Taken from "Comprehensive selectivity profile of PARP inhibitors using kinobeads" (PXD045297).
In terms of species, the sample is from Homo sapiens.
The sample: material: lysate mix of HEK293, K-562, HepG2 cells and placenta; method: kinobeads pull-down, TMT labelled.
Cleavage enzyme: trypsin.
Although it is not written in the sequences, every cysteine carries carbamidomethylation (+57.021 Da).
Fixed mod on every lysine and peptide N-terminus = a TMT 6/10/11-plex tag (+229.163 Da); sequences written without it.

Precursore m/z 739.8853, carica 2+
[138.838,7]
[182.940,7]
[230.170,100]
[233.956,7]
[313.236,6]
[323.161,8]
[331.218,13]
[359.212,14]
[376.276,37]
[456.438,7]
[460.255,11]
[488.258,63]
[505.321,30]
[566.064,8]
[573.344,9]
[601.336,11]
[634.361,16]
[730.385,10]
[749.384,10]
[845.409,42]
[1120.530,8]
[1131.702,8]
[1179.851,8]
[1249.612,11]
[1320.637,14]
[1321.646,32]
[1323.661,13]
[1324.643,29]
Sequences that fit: {"EEIEDEEK": 0.99}
Modifications: only the fixed ones
Formula: C57[13C]8H105N11[15N]2O25
Theoretical neutral mass: 1477.7554 Da
Precursor error: +0.5 ppm
Matched intensity: 68%
Bonds covered: 7 of 7
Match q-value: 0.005
From protein: Interleukin-1 receptor-associated kinase 4 (IRAK4, Q9NWZ3)
Observed mass: 1477.756 Da
Order not shown by the fragments: none
Peaks accounted for:
230.17 → intact tag
331.22 → a1
359.21 → b1
376.28 → y1
460.26 → a2
488.26 → b2
505.32 → y2
573.34 → a3
601.34 → b3
634.36 → y3
730.39 → b4
749.38 → y4
845.41 → b5